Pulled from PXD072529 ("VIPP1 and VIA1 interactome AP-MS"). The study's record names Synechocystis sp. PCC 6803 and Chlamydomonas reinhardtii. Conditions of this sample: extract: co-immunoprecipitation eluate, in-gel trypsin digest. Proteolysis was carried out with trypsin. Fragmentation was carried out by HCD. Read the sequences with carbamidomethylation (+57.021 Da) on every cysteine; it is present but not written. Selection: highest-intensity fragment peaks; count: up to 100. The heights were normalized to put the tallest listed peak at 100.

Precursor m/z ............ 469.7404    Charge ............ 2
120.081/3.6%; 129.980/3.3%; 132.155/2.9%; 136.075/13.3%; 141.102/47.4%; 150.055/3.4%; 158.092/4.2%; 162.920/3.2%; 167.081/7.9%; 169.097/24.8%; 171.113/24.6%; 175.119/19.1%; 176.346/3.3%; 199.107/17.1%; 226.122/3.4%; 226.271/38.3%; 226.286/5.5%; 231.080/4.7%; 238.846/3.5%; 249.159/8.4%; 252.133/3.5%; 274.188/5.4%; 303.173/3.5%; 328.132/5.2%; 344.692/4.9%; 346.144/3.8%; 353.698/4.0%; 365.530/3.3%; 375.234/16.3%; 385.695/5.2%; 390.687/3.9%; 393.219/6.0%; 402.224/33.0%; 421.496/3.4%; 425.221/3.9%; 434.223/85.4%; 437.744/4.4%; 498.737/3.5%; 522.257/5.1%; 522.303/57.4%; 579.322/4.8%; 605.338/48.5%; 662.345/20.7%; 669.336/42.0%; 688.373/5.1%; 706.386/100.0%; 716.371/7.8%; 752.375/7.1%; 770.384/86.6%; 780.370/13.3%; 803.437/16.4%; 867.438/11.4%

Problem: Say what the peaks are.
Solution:
imm F: 120.08
a2: 141.10
y1-NH3: 158.09
b2: 169.10
int PT-CO: 171.11
y1: 175.12
int PT: 199.11
b3-H2O: 252.13
y2: 274.19
int PTM(ox)-H2O: 328.13
int PTM(ox): 346.14
y6-CH4SO(2+): 353.70
y3: 375.23
y6(2+): 385.70
y7-CH4SO(2+): 402.22
y7-H2O(2+): 425.22
y7(2+): 434.22
prec-CH4SO(2+): 437.74
y4: 522.30
y5-CH4SO: 605.34
y5: 669.34
y6-CH4SO: 706.39
y6-H2O: 752.38
y6: 770.38
y7-CH4SO: 803.44
y7: 867.44

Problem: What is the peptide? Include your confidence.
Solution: APTM(ox)FTVR, confident

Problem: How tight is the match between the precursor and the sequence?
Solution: Compared with the calculated m/z (469.7418), the error amounts to -3.1 ppm.

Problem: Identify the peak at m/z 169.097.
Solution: m/z 169.097, ion b2, the first 2 residues (AP), charge 1+.

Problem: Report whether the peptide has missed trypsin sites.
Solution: There are none.

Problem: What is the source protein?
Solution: Small ribosomal subunit protein eS1 (CHLREDRAFT_168484, A8HS48, Chlamydomonas reinhardtii), residues 34 to 41.